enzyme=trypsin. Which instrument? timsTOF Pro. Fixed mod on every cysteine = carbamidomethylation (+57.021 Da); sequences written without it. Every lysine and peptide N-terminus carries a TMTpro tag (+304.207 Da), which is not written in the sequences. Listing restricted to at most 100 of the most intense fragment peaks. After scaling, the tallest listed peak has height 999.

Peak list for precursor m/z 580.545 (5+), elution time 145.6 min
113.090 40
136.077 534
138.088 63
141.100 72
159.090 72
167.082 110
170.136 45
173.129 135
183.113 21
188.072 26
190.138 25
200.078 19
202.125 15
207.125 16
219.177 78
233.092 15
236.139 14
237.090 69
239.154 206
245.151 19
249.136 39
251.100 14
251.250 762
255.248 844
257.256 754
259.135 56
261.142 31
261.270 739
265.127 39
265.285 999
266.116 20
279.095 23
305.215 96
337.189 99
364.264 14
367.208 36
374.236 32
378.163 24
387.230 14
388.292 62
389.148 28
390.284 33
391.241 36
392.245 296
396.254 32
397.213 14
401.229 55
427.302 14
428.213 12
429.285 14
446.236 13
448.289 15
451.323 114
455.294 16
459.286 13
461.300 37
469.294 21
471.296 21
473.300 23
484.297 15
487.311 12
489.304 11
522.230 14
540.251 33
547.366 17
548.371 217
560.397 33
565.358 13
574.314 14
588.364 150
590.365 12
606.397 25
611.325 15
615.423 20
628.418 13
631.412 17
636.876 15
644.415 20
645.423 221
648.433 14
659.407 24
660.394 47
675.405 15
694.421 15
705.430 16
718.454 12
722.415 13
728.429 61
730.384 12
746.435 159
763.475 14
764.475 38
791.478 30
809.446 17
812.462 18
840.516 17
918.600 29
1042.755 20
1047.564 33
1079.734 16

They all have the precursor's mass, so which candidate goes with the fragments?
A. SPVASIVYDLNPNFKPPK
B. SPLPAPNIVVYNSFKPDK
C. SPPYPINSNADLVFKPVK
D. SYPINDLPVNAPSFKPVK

Chosen: A (SPVASIVYDLNPNFKPPK).

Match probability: 0.99
Peak assignments: 136.08 imm. Y; 392.25 b1; 645.42 y3; 548.37 y2; 746.44 b5; 588.36 b3; 451.32 y1; 305.22 intact tag; 728.43 b5-H2O; 461.30 a2; 378.16 int VYD; 659.41 b4; 471.30 b2-H2O; 631.41 a4; 694.42 int NFK; 718.45 y7++; 489.30 b2